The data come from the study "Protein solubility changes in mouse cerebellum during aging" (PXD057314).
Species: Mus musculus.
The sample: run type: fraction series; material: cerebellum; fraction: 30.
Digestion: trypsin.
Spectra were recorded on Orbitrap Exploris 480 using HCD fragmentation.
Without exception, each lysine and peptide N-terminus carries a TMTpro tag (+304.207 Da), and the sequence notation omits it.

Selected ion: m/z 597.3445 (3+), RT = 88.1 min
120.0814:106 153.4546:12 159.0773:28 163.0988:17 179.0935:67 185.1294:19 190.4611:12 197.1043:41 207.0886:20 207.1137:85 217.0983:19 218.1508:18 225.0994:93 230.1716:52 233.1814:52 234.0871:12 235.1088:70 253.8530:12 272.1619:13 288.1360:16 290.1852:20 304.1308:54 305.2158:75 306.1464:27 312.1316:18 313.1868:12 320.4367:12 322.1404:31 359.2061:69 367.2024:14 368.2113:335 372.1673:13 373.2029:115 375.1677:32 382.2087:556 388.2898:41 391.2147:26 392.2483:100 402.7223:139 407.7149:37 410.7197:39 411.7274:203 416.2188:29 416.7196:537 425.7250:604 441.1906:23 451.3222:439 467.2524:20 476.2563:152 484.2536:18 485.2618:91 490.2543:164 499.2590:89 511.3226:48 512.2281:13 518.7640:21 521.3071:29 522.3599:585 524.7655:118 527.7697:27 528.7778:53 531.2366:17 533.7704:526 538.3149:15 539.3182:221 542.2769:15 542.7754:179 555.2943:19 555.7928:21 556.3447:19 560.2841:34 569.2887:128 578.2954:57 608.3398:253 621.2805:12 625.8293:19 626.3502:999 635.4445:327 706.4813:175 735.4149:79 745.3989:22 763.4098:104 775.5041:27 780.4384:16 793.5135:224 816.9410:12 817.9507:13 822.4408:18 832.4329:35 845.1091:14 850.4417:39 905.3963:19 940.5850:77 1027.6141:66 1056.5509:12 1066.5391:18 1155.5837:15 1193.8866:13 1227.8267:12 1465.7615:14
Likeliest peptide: SFSHSFSALAK
Conf.: 99%
Chemical formula: C70[13C]14H130N16[15N]4O22; Error: +5.4 ppm; From protein: Nuclear cap-binding protein subunit 1 (Ncbp1, Q3UYV9); Location: 558-568; Taxon: Mus musculus; Order taken from the database: none
Peak annotations: 626.3502: b3 | 425.7250: b5^2 | 522.3599: y2 | 382.2087: b4^2 | 416.7196: b5-18^2 | 533.7704: b7-18^2 | 451.3222: y1 | 635.4445: y3 | 608.3398: b3-18 | 793.5135: y5 | 539.3182: b2 | 542.7754: b7^2 | 706.4813: y4 | 490.2543: b6-18^2 | 569.2887: b8-18^2 | 373.2029: b4-18^2 | 120.0814: immonium F | 763.4098: b4 | 392.2483: b1 | 225.0994: int. SH | 499.2590: b6^2 | 207.1137: int. FS-28 | 735.4149: a4 | 940.5850: y6 | 305.2158: cleaved tag | 235.1088: int. FS | 1027.6141: y7 | 578.2954: b8^2 | 304.1308: int. SFS-18 | 511.3226: a2 | 197.1043: int. SH-28 | 850.4417: b5 | 832.4329: b5-18 | 322.1404: int. SFS | 521.3071: b2-18 | 159.0773: int. SA | 775.5041: y5-18 | 306.1464: int. FSA | 745.3989: b4-18 | 207.0886: int. SH-18 | 625.8293: b9-18^2 | 185.1294: int. AL | 217.0983: int. FS-18 | 1066.5391: b7-18 | 312.1316: int. SHS | 288.1360: int. FSA-18 | 1155.5837: b8 | 372.1673: int. FSH | 272.1619: int. SAL